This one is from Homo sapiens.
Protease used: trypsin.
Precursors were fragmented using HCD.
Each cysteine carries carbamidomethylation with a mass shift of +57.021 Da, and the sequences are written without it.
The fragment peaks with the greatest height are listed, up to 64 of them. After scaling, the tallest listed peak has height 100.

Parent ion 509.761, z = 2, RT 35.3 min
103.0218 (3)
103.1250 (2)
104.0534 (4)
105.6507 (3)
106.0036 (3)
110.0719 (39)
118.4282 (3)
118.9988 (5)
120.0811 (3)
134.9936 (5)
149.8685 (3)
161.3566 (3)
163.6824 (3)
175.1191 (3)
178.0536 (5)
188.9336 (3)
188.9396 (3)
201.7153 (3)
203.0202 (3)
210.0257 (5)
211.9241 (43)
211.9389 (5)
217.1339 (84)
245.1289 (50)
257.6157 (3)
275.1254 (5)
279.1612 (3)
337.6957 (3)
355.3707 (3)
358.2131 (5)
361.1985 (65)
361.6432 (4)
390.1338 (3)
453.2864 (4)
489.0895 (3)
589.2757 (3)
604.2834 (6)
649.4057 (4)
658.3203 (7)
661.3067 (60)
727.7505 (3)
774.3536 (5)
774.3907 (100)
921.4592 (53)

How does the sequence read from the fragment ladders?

The 2+ precursor ion, m/z 509.761, has neutral mass 1017.507 Da.

y series, C-terminal end first, starting from the mass of water plus a proton (19.018):
y1 175.1191: +156.1013 = R
y2 361.1985: +186.0794 = W
y4 604.2834: +243.0849 = a gap (could be D + Q, or E + N, or G + W, in either order)
y5 661.3067: +57.0233 = G
y6 774.3907: +113.0840 = L/I
y7 921.4592: +147.0685 = F
Taking the last y ion from MH+ leaves 97.06 = P

In the b series, reading runs from the N-terminus and begins at a proton (1.007):
b2 245.1289: +244.1216 = a gap (could be F + P, or L/I + M, in either order)
b3 358.2131: +113.0842 = L/I
b? 658.3203: +300.1072 = a gap (could be H + Y, or N + W, in either order)
Beyond the last b ion, up to the whole peptide (MH+, less water): 342.18 = a gap (could be R + W, in either order)

Partial sequence: PFLG[gap 243.0849]WR. L is written for L/I.

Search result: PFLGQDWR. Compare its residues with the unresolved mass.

The gap of 243.0849 is QD, calculated 243.086.
Its calculated mass is 1017.503 Da, and the precursor gives 1017.507.

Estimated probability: 0.99
Marked peaks:
immonium F	120.08
y1	175.12
a2	217.13
b2	245.13
b3	358.21
y2	361.20
y4	604.28
b6	658.32
y5	661.31
y6	774.39
y7	921.46